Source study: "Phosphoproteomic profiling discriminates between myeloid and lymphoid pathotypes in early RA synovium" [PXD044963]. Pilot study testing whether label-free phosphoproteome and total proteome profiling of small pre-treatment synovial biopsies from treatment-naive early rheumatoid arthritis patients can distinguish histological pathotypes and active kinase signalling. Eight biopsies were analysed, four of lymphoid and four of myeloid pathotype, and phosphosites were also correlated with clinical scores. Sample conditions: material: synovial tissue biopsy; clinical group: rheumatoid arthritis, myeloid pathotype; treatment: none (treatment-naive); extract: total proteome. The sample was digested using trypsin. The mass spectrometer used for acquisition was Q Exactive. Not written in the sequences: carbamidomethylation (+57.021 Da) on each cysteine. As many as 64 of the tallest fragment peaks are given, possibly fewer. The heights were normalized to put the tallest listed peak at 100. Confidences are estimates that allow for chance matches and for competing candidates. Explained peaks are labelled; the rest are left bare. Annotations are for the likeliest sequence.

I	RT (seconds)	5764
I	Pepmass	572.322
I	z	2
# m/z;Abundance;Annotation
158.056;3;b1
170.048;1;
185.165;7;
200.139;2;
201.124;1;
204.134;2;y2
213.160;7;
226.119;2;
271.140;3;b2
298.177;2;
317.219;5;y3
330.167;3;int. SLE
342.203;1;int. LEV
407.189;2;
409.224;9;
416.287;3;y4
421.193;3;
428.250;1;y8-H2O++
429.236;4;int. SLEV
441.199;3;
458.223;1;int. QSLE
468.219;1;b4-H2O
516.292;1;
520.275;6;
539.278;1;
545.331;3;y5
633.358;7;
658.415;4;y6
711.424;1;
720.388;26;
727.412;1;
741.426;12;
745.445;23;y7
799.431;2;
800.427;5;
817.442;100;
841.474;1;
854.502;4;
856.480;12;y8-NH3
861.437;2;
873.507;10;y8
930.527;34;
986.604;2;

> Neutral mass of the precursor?
In daltons, 1142.629, from (m/z − 1.00728) × 2.

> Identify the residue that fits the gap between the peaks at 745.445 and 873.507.
gap=128.062; residue=glutamine (Q); residue mass=128.059

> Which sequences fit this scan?
[+43.0058]-NIQSLEVIGK
Confidence in the match: 0.90
Also possible: n/a

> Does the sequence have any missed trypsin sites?
No missed cleavages.

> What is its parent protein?
Platelet basic protein (PPBP, P02775), residues 76 to 85.